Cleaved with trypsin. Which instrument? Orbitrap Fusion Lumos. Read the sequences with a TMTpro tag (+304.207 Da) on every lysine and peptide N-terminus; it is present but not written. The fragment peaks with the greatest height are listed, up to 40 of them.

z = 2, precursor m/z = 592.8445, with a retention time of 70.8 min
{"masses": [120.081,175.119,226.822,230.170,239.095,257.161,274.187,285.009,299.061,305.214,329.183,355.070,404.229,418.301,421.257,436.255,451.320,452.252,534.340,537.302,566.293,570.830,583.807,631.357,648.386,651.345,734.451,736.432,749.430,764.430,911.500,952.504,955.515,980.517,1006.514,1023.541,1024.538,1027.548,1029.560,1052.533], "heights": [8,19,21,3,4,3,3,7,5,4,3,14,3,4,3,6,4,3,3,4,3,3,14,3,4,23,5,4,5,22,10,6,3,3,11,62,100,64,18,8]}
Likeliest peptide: MTNLFVR
Reliability: 99%
PTMs: only the fixed ones
Formula: C47[13C]7H90N12[15N]2O13S
Error: +3.1 ppm
Explained intensity: 26%
Cleavages seen: 6 of 6
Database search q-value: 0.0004
Observed mass: 1183.674 Da
Annotated peaks:
mz,ion
175.12,y1
274.19,y2
421.26,y3
534.34,y4
648.39,y5
749.43,y6
436.26,b1
537.30,b2
651.35,b3
764.43,b4
911.50,b5
257.16,y2-NH3
404.23,y3-NH3
631.36,y5-NH3
736.43,a4
329.18,internal-TNL
120.08,F immonium
305.21,intact tag